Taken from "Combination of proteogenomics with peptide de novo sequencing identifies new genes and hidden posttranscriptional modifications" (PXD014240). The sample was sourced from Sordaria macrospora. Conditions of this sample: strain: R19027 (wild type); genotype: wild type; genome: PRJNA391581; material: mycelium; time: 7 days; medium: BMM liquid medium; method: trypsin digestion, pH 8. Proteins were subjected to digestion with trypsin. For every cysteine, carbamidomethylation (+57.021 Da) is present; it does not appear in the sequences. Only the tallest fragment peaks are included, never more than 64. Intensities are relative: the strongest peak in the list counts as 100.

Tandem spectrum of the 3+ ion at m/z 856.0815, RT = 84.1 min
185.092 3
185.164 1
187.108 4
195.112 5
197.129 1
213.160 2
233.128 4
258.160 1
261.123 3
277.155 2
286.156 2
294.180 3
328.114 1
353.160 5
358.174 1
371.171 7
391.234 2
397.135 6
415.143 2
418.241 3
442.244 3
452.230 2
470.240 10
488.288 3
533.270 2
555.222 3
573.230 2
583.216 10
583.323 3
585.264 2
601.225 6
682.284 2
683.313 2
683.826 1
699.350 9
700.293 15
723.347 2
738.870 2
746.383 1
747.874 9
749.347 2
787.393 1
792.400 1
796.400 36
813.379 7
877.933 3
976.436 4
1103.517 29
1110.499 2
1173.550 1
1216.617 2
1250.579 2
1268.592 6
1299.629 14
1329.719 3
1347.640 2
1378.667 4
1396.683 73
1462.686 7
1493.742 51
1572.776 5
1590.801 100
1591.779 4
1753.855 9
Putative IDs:
1. DDPSWVIYPPPPVPAWSEDRDK 0.99
PTMs: none
Formula: C119H168N28O36
Monoisotopic mass: 2565.2176 Da
Mass error: +2.0 ppm
Taxon: Sordaria macrospora
Precursor neutral mass: 2565.223 Da
Stretches of unproven order: D1-P3, P12-V13, P14-W16, S17-E18, R20-K22
Fragment annotation:
m/z 418.241: y3
m/z 533.270: y4
m/z 749.347: y6
m/z 1103.517: y9
m/z 1299.629: y11
m/z 1396.683: y12
m/z 1493.742: y13
m/z 1590.801: y14
m/z 1753.855: y15
m/z 328.114: b3
m/z 415.143: b4
m/z 601.225: b5
m/z 700.293: b6
m/z 813.379: b7
m/z 976.436: b8
m/z 1378.667: y12-H2O
m/z 738.870: y13-NH3++
m/z 1572.776: y14-H2O
m/z 787.393: y14-NH3++
m/z 397.135: b4-H2O
m/z 583.216: b5-H2O
m/z 682.284: b6-H2O
m/z 573.230: a5
m/z 185.092: internal PS
m/z 185.164: internal VI-CO
m/z 195.112: internal PP
m/z 197.129: internal PV
m/z 213.160: internal VI
m/z 233.128: internal YP-CO
m/z 258.160: internal WV-CO
m/z 261.123: internal YP
m/z 277.155: internal IY
m/z 286.156: internal WV
m/z 294.180: internal PPV
m/z 353.160: internal PSW-H2O
m/z 358.174: internal YPP
m/z 371.171: internal PSW
m/z 391.234: internal PPPV
m/z 470.240: internal PSWV
m/z 488.288: internal PPPPV
m/z 583.323: internal PSWVI
m/z 746.383: internal PSWVIY